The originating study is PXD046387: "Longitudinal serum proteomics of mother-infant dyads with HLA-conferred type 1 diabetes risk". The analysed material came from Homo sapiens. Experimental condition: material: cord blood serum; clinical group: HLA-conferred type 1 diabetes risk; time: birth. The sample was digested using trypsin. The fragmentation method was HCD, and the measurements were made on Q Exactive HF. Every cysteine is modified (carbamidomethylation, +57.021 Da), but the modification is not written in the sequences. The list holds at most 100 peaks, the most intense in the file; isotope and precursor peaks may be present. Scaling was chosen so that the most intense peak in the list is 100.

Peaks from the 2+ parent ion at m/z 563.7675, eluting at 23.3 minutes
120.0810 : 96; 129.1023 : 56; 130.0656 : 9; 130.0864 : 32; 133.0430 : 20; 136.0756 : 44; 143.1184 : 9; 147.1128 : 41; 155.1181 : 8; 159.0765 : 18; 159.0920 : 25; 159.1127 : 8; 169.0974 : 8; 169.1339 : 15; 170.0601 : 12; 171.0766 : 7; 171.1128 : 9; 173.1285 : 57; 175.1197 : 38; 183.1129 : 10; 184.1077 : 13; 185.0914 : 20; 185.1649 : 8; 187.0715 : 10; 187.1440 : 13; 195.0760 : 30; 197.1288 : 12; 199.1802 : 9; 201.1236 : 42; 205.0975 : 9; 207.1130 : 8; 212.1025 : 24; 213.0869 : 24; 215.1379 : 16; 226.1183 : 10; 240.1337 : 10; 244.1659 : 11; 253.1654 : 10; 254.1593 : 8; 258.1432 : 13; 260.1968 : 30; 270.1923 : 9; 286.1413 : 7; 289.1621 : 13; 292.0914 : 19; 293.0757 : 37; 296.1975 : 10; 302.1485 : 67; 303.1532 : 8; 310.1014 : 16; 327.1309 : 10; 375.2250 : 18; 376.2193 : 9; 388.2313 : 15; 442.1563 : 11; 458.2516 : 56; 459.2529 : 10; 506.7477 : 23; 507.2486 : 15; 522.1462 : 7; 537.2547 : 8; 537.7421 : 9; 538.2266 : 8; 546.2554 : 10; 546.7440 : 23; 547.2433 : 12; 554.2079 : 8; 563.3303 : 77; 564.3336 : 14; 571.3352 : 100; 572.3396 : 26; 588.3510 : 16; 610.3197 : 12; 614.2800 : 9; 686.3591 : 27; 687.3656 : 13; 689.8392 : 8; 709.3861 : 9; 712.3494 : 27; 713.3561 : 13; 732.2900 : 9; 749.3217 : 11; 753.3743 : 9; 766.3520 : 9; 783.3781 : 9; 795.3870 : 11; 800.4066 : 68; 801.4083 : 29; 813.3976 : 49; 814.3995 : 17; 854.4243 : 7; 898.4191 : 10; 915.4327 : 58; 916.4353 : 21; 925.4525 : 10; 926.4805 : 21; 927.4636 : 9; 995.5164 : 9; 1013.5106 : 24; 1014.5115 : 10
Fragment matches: 205.0975 y1 +W, 302.1485 y2 +P, 458.2516 y3 +R, 571.3352 y4 +I, 686.3591 y5 +D, 800.4066 y6 +N, 915.4327 y7 +D, 506.7477 y8²⁺ +P, 212.1025 b2 +NP, 327.1309 b3 +D, 783.3781 y6-NH3, 898.4191 y7-NH3, 195.0760 b2-NH3, 310.1014 b3-NH3, 184.1077 a2, 442.1563 int. PDND, 159.0920 Imm-W, 303.1532 y2 iso1, 459.2529 y3 iso1, 507.2486 y8²⁺ iso1, 572.3396 y4 iso1, 687.3656 y5 iso1, 801.4083 y6 iso1, 916.4353 y7 iso1
Putative peptide: NPDNDIRPW
ID confidence: confident
PTMs: none
Chemical formula: C49H71N15O16
Theoretical neutral mass: 1125.5203 Da
Error: +0.1 ppm
Intensity explained: 33%
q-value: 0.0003
From protein: Coagulation factor XII (F12, P00748)
Specificity: one end was not made by the enzyme
Residues the ladder does not order: none